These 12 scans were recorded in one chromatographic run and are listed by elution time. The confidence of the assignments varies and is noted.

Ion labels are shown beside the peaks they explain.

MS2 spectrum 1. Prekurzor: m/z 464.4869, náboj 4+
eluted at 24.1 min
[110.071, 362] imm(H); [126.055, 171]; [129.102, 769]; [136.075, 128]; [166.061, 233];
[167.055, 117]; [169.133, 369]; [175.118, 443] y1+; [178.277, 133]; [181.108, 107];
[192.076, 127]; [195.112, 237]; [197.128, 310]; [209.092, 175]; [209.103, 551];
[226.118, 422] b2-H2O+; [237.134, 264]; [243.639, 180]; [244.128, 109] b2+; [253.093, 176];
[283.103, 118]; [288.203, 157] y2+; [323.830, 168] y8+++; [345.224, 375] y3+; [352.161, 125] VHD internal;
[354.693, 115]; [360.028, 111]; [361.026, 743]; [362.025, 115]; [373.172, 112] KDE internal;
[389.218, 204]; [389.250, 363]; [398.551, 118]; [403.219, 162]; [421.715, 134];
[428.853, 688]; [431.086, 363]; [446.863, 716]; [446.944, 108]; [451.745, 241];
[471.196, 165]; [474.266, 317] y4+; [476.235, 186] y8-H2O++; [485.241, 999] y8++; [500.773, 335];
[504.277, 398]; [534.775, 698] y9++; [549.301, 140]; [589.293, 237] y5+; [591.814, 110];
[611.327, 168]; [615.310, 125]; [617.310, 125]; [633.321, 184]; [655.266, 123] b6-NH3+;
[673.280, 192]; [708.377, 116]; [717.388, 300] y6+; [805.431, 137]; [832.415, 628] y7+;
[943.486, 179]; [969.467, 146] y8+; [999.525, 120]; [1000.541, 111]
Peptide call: DKQGNEIVHDKDEGIR at M+2, probability 0.90
Intensity explained: 35% | Residues the ladder does not order: D1-K2, Q3-I7

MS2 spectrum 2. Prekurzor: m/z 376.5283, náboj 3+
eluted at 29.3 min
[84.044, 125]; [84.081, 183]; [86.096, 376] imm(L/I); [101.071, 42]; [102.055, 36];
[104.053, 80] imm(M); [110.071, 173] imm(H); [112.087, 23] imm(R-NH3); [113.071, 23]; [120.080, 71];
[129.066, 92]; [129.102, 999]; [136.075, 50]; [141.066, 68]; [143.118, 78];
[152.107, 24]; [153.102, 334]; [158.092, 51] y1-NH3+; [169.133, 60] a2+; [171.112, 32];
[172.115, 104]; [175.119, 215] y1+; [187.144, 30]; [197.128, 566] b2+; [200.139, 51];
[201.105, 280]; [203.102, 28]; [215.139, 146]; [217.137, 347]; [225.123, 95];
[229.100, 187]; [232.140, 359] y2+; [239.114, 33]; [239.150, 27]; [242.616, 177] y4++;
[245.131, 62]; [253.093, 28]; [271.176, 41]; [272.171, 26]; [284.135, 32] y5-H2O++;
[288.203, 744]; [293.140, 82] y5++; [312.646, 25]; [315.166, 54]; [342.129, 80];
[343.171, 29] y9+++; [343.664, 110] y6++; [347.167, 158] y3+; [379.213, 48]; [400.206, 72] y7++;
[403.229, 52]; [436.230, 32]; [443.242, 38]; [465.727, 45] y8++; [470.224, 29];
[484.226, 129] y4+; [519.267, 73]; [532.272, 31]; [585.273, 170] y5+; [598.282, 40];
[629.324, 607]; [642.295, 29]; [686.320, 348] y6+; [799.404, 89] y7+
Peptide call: VPMITTHDGR at M+1, probability 0.99
Intensity explained: 38% | Residues the ladder does not order: none

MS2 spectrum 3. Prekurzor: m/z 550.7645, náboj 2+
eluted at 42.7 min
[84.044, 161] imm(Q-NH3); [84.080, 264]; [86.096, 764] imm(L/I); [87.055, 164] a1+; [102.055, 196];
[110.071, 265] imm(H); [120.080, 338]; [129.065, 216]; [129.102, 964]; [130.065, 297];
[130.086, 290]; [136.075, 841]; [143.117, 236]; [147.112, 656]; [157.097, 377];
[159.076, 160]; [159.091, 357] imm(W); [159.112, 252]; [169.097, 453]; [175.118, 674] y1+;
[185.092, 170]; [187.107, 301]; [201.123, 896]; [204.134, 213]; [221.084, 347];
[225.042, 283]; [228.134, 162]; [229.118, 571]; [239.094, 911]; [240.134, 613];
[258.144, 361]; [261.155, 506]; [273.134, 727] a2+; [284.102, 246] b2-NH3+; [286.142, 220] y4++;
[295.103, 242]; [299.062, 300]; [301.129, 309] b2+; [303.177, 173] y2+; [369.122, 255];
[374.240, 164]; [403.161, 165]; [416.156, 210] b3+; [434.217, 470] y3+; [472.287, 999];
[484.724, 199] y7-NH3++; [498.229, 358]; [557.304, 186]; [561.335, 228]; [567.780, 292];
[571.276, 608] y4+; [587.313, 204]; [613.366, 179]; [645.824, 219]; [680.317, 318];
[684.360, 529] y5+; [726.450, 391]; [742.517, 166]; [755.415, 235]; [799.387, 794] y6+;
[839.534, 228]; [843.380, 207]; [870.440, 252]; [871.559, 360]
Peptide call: NWDLHMQR at M+1, probability 0.90
Intensity explained: 29% | Residues the ladder does not order: N1-W2

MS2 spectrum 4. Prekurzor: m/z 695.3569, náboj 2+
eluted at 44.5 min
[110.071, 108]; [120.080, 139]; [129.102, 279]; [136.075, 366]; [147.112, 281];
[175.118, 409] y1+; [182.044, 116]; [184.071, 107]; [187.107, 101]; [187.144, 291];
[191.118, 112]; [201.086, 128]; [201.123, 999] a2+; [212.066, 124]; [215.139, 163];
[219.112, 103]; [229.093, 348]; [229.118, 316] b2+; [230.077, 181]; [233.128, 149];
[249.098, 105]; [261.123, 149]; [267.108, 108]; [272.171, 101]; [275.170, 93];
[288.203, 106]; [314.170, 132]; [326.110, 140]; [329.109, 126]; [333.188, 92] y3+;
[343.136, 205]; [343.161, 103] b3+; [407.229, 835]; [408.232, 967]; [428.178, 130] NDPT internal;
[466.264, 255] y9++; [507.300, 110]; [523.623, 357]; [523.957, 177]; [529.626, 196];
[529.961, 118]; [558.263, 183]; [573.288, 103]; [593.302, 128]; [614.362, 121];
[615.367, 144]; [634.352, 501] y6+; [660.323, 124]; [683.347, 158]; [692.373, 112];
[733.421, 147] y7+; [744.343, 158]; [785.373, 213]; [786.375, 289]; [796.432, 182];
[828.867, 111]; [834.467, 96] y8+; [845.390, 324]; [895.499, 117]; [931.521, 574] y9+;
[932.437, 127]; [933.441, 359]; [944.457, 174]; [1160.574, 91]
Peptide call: DINDPTVSTLASR at M+1, probability 0.99
Intensity explained: 26% | Residues the ladder does not order: D1-I2, S8-L10, A11-S12

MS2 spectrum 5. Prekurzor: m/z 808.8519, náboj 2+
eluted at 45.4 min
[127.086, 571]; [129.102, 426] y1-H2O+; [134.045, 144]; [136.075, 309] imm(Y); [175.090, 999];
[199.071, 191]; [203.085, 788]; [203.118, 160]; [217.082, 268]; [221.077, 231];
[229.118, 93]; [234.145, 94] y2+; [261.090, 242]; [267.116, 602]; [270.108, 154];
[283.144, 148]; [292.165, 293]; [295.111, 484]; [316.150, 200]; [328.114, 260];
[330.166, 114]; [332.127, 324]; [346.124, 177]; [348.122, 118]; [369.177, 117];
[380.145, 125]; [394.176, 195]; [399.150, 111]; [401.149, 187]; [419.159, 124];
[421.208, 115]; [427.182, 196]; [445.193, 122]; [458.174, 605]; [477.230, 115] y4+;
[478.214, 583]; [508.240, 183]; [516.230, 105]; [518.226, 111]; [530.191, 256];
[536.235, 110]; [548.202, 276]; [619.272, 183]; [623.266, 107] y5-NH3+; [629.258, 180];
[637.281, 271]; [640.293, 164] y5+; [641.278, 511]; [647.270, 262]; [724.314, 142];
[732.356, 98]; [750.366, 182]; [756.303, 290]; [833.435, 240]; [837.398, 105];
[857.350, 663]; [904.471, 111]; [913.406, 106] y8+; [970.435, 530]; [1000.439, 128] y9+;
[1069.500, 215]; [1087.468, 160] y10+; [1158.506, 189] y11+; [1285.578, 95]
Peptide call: FFYASSACVYNESK at M+1, probability 0.90
Intensity explained: 11% | Residues the ladder does not order: F1-Y3, A7-V9, N11-E12, S13-K14

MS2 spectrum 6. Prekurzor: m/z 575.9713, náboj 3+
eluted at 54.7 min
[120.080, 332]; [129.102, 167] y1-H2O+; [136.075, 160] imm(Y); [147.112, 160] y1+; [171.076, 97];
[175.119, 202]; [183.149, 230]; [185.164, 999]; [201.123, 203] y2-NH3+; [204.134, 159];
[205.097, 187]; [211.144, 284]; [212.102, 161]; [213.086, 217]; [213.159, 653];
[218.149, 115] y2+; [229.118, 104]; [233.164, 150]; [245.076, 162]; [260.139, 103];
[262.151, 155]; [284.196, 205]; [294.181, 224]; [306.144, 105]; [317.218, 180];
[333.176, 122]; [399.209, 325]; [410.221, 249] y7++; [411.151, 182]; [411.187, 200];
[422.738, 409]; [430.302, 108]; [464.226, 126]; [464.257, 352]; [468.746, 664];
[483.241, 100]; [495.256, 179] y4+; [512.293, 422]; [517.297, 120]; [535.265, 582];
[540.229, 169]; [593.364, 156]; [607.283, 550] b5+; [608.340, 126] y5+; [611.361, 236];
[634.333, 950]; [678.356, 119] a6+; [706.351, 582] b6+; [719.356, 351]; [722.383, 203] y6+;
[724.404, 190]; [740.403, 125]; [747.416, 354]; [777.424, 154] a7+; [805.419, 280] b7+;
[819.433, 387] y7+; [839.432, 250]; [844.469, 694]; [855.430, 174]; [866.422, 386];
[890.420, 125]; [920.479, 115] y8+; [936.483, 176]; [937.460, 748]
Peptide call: RGYTEVVTPNIYNAK at M+1, probability 0.99
Intensity explained: 21% | Residues the ladder does not order: R1-E5, Y12-N13

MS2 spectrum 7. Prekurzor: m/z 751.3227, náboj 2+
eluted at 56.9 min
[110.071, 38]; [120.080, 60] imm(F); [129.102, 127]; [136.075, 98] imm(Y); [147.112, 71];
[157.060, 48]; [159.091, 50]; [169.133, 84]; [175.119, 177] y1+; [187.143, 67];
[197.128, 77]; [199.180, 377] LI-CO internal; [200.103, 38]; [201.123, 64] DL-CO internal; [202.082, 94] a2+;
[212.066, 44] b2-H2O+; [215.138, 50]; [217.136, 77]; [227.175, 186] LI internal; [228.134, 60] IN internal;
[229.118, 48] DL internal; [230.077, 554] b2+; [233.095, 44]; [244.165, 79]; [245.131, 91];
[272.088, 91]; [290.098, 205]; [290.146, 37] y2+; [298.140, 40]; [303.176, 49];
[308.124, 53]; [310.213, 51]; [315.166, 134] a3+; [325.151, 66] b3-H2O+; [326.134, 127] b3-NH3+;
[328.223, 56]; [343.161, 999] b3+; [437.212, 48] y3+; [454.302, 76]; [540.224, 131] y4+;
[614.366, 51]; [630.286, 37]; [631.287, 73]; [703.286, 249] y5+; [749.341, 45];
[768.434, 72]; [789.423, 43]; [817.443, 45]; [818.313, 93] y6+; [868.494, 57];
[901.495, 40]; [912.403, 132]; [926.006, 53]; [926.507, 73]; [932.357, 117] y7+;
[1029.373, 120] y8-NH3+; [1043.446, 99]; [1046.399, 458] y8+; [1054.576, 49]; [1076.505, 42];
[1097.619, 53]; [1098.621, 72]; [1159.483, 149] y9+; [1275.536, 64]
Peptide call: NDLINNDYCFDR, probability 0.99
Intensity explained: 63% | Residues the ladder does not order: N1-D2

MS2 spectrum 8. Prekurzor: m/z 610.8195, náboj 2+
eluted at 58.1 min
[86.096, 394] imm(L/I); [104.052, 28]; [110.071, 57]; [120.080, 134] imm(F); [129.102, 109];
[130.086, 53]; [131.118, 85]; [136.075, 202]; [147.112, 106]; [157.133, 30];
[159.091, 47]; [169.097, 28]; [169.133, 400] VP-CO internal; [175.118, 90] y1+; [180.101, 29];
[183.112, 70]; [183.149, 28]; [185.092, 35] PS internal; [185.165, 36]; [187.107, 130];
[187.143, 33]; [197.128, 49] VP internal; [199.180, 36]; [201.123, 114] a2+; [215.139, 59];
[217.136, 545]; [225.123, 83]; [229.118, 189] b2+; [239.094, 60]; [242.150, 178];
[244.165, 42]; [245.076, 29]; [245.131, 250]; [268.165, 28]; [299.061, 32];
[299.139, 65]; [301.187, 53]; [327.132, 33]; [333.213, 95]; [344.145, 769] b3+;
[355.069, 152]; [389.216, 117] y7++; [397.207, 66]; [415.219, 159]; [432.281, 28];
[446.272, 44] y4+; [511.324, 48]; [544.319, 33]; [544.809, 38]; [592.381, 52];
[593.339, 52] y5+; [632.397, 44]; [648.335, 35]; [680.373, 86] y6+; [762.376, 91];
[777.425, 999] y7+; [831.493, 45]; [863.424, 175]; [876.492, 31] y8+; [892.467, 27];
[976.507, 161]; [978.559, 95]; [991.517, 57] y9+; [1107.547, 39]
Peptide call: LDDVPSFALSR at M+1, probability 0.99
Intensity explained: 47% | Residues the ladder does not order: L1-D2, A8-S10

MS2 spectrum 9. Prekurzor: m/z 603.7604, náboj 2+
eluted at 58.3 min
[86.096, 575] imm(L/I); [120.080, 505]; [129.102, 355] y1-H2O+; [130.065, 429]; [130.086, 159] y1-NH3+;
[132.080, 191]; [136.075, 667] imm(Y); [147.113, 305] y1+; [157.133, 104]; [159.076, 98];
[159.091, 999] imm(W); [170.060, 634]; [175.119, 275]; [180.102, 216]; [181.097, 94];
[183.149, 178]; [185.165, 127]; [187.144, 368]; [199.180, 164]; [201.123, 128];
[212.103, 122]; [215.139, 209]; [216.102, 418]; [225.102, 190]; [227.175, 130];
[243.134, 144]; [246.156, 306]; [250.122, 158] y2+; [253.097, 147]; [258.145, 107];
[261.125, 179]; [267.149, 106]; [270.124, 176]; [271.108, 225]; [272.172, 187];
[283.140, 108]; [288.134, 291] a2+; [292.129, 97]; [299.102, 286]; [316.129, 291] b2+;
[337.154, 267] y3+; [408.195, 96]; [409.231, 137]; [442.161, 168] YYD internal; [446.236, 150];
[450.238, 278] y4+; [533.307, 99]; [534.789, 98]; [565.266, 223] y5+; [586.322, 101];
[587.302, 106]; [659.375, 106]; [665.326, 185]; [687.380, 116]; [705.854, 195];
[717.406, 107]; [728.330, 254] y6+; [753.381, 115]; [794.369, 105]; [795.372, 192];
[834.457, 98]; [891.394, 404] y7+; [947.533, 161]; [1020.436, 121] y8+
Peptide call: WEYYDLSCK, probability 0.99
Intensity explained: 38% | Residues the ladder does not order: none

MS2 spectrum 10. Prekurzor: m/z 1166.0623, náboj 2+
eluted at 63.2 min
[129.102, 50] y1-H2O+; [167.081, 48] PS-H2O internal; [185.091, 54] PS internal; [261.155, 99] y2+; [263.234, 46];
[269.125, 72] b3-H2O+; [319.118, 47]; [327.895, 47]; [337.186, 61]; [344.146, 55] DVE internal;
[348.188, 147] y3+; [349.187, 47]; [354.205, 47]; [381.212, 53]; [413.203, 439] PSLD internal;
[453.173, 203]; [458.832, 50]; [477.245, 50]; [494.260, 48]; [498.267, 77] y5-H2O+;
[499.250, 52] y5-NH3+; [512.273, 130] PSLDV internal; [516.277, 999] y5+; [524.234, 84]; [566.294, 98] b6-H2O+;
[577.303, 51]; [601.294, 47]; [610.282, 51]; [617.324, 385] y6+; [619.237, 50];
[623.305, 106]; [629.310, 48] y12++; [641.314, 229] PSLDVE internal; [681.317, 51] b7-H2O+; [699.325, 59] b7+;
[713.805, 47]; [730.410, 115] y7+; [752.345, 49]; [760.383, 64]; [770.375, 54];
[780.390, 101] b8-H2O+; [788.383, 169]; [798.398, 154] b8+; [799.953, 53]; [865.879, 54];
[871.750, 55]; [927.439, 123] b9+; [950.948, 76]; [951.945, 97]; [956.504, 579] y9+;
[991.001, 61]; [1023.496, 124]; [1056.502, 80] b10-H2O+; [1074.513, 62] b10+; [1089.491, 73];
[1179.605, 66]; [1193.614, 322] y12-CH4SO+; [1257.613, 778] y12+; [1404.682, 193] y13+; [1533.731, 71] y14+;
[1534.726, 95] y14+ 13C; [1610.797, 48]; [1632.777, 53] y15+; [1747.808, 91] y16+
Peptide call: ASQPSLDVEFPGM(ox)PELTPASNK, probability 0.80 / ASQPSLDVEFP(ox)GMPELTPASNK, probability 0.20

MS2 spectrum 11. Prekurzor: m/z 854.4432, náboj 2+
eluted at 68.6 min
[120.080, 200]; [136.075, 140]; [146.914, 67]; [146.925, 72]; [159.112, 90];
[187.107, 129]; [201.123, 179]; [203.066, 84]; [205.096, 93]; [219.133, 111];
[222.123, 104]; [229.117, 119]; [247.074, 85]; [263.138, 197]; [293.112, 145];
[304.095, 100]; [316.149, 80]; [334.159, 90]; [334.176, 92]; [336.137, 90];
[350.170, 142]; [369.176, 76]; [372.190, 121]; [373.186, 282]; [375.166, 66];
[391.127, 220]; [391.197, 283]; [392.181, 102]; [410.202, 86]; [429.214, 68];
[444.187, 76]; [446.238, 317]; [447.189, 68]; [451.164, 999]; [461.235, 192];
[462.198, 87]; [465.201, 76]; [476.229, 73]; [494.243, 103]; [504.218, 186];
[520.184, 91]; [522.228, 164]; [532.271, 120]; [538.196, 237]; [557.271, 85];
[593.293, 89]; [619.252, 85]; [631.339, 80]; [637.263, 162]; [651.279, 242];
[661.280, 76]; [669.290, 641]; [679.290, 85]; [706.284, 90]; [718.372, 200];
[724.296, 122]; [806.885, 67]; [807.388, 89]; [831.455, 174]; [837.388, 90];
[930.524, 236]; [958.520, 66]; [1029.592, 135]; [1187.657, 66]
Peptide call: not identified

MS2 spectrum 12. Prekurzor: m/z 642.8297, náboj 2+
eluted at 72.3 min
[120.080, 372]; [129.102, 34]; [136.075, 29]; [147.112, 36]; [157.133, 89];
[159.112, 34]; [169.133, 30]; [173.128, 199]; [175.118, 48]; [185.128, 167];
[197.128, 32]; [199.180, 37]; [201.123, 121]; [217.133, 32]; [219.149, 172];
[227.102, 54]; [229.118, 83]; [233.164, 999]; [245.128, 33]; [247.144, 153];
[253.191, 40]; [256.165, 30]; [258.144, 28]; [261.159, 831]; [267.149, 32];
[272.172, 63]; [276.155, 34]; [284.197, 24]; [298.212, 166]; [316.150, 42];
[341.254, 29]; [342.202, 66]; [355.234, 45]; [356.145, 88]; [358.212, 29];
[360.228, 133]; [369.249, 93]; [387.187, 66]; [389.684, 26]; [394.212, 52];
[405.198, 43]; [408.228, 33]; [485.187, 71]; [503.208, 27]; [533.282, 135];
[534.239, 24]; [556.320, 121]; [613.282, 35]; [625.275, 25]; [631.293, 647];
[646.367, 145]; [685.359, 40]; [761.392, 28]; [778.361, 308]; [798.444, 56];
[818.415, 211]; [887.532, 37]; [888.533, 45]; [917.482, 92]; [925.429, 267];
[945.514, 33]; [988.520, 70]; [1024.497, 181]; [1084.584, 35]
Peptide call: no confident match

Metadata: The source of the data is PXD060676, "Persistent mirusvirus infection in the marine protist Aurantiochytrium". Cell pellets lysed in NP-40/deoxycholate buffer, benzonase-treated, SDS/DTT denatured, alkylated, bead-based (SP3-like) cleanup, trypsin/Lys-C digestion, SPE desalting; nanoLC C18 on Orbitrap Fusion Lumos, DDA or DIA with three gas-phase m/z range injections. Recorded for this sample: organism: Aurantiochytrium limacinum; strain: ATCC MYA-1381. The proteins underwent trypsin digestion. Instrument and fragmentation method: Orbitrap Fusion Lumos, HCD.